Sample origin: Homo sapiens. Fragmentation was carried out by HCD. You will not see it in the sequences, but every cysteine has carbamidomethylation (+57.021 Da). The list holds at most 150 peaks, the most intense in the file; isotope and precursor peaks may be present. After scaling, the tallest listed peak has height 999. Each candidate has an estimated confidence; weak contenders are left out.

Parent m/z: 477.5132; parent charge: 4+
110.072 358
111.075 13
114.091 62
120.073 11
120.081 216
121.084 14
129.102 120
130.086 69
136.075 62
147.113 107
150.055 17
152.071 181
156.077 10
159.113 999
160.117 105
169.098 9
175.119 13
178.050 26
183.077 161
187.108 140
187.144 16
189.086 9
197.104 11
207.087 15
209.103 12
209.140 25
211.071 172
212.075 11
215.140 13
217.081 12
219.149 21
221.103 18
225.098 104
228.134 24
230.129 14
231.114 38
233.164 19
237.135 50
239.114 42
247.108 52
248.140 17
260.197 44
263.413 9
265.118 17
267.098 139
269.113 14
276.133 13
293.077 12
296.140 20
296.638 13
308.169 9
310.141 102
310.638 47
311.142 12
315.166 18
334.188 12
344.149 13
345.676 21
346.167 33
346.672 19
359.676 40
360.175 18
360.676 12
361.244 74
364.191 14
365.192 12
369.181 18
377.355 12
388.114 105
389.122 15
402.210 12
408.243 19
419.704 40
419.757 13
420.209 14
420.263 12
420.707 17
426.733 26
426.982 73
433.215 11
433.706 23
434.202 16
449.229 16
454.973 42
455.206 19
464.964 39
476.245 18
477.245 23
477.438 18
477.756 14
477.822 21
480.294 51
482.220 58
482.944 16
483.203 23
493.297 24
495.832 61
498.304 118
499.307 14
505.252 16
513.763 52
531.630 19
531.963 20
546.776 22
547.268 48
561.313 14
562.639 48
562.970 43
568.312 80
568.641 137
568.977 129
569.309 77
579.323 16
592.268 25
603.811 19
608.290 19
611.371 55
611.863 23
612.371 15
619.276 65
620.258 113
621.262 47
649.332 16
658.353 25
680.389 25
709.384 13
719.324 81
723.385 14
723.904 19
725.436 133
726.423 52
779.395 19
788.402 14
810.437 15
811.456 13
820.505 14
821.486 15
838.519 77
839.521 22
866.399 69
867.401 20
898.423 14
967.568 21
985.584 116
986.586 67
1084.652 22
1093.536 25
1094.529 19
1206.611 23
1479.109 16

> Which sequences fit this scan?
SVQFSHHVFLNLHTLK
ID confidence: 99%

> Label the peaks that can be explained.
159.113 a2
110.072 immonium H
120.081 immonium F
187.108 b2
725.436 y6
129.102 y1-H2O
498.304 y4
985.584 y8
147.113 y1
160.117 a2 13C
225.098 internal SH
838.519 y7
361.244 y3
130.086 y1-NH3
986.586 y8 13C
480.294 y4-H2O
237.135 internal HV
260.197 y2
239.114 internal HT
209.140 internal HV-CO
493.297 y8 2+
228.134 internal VQ
1084.652 y9
839.521 y7 13C
967.568 y8-H2O
531.963 y13 3+ 13C
531.630 y13 3+
221.103 internal HT-H2O
315.166 b3
248.140 internal QF-CO
187.144 internal TL-CO
207.087 internal SH-H2O
821.486 y7-NH3
820.505 y7-H2O
499.307 y4 13C
121.084 immonium F 13C
276.133 internal QF
419.757 y7 2+
111.075 immonium H 13C
215.140 internal TL
365.192 internal NLH
420.263 y7 2+ 13C
197.104 internal SH-CO
169.098 b2-H2O

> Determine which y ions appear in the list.
y1, y2, y3, y4, y6, y7, y8, y9 and y13.

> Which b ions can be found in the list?
b2 and b3.

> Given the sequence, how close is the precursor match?
The m/z should be 477.5126 in theory, so the error is +1.2 ppm.